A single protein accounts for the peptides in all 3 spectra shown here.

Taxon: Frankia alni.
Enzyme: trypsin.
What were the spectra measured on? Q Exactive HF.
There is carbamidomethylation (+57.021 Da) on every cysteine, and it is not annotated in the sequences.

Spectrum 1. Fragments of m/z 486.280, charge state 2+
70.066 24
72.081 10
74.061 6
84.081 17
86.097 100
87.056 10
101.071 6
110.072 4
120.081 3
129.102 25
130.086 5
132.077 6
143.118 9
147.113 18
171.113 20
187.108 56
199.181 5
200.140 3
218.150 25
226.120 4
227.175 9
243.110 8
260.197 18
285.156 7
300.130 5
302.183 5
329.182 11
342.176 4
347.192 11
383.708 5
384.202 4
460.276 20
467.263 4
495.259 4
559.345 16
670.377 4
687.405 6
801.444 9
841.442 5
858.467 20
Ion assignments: 72.081 V immonium; 84.081 K-NH3 immonium; 86.097 L/I immonium; 87.056 N immonium; 101.071 Q immonium; 129.102 y1-H2O; 130.086 y1-NH3; 143.118 a2; 147.113 y1; 171.113 b2; 200.140 y2-H2O; 218.150 y2; 243.110 internal NQ; 285.156 b3; 300.130 internal GNQ; 329.182 y3-H2O; 342.176 internal NQV; 347.192 y3; 460.276 y4; 495.259 b5-NH3; 559.345 y5; 670.377 y6-NH3; 687.405 y6; 801.444 y7; 841.442 y8-NH3; 858.467 y8
Peptide call: LGNQVIEAK, 99%

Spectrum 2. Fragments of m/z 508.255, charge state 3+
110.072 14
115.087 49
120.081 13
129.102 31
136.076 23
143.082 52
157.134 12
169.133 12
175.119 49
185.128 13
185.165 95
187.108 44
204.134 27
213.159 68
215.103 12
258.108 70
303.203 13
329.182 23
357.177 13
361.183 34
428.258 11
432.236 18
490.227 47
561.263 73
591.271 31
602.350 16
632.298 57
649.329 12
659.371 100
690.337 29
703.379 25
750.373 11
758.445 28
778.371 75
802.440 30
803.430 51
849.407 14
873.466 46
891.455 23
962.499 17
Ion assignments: 136.076 Y immonium; 175.119 y1; 361.183 y3; 490.227 y4; 561.263 y5; 632.298 y6; 649.329 b5; 750.373 a6; 778.371 b6; 891.455 b7; 962.499 b8
Peptide call: LSRYEELAAEADR, 99%

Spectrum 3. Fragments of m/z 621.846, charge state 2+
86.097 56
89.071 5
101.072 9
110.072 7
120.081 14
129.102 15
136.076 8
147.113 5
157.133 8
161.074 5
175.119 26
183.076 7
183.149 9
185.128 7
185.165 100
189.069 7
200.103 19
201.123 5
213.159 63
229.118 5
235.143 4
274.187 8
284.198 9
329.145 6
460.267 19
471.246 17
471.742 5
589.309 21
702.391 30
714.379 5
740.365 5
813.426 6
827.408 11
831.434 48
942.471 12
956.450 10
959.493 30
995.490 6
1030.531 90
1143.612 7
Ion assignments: 86.097 L/I immonium; 101.072 Q immonium; 157.133 internal LA-CO; 175.119 y1; 185.128 internal LA; 185.165 a2; 200.103 internal AQ; 213.159 b2; 274.187 y2; 284.198 b3; 329.145 internal AQE; 460.267 y3; 471.246 y7-H2O^2+; 471.742 y7-NH3^2+; 589.309 y4; 702.391 y5; 813.426 y6-H2O; 831.434 y6; 942.471 y7-NH3; 959.493 y7; 1030.531 y8; 1143.612 y9
Peptide call: VLAQELEWVR, 99%

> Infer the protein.
Energy-dependent translational throttle protein EttA (ettA, Q0RPN7).

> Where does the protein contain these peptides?
VLAQELEWVR (267-276), LSRYEELAAEADR (290-302), LGNQVIEAK (319-327).

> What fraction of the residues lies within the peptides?
Covered residues: 32/560 (6%).